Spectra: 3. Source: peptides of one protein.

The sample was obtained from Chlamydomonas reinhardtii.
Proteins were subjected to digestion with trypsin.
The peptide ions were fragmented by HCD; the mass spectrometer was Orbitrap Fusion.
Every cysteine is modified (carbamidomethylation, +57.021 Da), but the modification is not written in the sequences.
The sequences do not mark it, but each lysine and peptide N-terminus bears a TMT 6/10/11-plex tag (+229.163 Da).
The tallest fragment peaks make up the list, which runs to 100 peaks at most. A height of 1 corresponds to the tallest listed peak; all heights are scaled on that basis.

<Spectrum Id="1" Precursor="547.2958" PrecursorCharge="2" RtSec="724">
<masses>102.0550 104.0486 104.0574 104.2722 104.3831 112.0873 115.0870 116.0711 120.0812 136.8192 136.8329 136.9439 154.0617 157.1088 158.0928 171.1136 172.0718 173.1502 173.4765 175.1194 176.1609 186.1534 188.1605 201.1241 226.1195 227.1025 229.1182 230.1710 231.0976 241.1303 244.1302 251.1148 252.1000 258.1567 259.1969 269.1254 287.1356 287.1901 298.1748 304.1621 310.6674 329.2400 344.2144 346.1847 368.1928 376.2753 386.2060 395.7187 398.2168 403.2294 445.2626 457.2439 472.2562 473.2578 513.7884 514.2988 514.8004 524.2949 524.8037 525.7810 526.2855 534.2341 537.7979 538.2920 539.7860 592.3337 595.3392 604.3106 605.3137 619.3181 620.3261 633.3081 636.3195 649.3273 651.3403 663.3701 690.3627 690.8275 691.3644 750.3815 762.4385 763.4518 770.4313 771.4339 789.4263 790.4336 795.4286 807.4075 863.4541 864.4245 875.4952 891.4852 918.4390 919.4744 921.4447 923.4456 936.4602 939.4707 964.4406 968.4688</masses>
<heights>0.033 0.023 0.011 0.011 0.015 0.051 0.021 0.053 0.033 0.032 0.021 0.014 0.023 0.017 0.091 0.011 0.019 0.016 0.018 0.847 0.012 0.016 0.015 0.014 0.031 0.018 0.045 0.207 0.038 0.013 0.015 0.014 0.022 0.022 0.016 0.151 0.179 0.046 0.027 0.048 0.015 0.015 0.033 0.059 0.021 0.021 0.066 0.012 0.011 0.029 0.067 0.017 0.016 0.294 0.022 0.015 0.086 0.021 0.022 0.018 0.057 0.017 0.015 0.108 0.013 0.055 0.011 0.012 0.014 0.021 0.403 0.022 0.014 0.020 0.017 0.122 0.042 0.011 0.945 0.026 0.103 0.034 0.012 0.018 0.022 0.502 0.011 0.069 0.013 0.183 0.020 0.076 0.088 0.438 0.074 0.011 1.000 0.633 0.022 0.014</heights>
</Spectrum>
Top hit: GGEFAVER (0.99)
Ion assignments: 102.0550 E immonium, 112.0873 R-NH3 immonium, 120.0812 F immonium, 157.1088 y1-H2O+, 158.0928 y1-NH3+, 171.1136 internal-AV, 175.1194 y1+, 201.1241 internal-VE-CO, 229.1182 internal-VE, 230.1710 whole tag, 259.1969 a1+, 287.1356 y2-NH3+, 287.1901 b1+, 304.1621 y2+, 344.2144 b2+, 386.2060 y3-NH3+, 403.2294 y3+, 445.2626 a3+, 457.2439 y4-NH3+, 473.2578 b3+, 538.2920 parent-H2O++, 592.3337 a4+, 604.3106 y5-NH3+, 620.3261 b4+, 663.3701 a5+, 691.3644 b5+, 750.3815 y6+, 762.4385 a6+, 790.4336 b6+, 807.4075 y7+, 891.4852 a7+, 919.4744 b7+

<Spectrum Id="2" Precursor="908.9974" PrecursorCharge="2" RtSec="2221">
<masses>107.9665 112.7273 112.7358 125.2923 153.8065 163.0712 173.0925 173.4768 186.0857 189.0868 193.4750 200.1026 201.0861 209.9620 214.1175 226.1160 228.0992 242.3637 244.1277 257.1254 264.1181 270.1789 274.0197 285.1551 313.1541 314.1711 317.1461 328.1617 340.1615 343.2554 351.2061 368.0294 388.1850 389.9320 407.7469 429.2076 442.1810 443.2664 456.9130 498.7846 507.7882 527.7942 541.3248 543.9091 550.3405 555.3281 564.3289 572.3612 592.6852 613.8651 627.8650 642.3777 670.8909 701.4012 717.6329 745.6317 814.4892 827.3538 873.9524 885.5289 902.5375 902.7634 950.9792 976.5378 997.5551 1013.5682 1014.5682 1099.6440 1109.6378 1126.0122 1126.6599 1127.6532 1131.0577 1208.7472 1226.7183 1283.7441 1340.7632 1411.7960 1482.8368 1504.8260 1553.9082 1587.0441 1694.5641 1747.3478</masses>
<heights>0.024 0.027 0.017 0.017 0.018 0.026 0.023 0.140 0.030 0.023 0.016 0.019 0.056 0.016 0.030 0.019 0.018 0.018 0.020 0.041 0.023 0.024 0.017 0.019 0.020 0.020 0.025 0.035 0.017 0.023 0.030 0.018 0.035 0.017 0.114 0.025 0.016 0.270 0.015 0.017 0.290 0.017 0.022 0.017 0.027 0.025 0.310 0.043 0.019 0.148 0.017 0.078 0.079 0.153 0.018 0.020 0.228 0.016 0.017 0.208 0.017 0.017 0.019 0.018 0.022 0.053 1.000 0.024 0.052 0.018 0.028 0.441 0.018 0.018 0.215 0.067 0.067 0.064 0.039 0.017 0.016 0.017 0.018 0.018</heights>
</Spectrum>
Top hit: ITQELAEIVGGAAATSG (0.99)
Ion assignments: 163.0712 y2+, 173.0925 internal-AT, 186.0857 internal-GGA, 189.0868 internal-TS, 200.1026 internal-GAA, 201.0861 internal-AE, 214.1175 internal-VGG, 244.1277 internal-AAT, 257.1254 internal-GGAA, 264.1181 y3+, 270.1789 internal-IVG, 285.1551 internal-VGGA, 314.1711 internal-ELA, 317.1461 y4-H2O+, 343.2554 b1+, 388.1850 y5-H2O+, 555.3281 b3-NH3+, 572.3612 b3+, 701.4012 b4+, 814.4892 b5+, 885.5289 b6+, 1014.5682 b7+, 1109.6378 b8-H2O+, 1127.6532 b8+, 1226.7183 b9+, 1283.7441 b10+, 1340.7632 b11+, 1411.7960 b12+, 1482.8368 b13+

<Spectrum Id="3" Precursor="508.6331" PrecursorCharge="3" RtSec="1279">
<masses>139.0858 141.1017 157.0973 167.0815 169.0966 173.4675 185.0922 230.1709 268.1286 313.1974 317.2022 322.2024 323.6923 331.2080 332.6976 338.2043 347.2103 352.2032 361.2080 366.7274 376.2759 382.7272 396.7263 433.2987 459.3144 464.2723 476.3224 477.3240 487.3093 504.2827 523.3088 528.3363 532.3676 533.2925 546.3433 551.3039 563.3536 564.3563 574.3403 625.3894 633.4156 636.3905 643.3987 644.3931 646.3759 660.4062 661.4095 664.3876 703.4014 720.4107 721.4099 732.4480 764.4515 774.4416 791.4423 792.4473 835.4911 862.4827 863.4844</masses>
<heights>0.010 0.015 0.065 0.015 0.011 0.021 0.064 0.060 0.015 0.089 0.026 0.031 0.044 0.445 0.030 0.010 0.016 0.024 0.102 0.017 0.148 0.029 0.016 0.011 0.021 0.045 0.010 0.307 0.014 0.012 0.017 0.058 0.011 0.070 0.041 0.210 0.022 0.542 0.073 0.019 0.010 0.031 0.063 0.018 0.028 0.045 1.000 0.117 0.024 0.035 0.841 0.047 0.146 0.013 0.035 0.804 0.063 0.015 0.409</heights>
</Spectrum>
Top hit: SFSLGAAPSTK (0.99)
Ion assignments: 141.1017 internal-AP-CO, 157.0973 internal-PS-CO, 167.0815 internal-PS-H2O, 169.0966 internal-AP, 185.0922 internal-PS, 230.1709 whole tag, 317.2022 b1+, 322.2024 y4-H2O++, 331.2080 y4++, 366.7274 y5++, 376.2759 y1+, 459.3144 y2-H2O+, 464.2723 b2+, 477.3240 y2+, 523.3088 a3+, 533.2925 b3-H2O+, 546.3433 y3-H2O+, 551.3039 b3+, 564.3563 y3+, 636.3905 a4+, 643.3987 y4-H2O+, 646.3759 b4-H2O+, 661.4095 y4+, 664.3876 b4+, 703.4014 b5-H2O+, 721.4099 b5+, 732.4480 y5+, 764.4515 a6+, 774.4416 b6-H2O+, 792.4473 b6+, 835.4911 a7+, 863.4844 b7+

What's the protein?
ATP synthase gamma chain, chloroplastic (ATPC, P12113).

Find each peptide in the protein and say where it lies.
SFSLGAAPSTK (172-182), GGEFAVER (254-261), ITQELAEIVGGAAATSG (342-358).

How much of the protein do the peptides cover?
Coverage 10% (36/358 residues).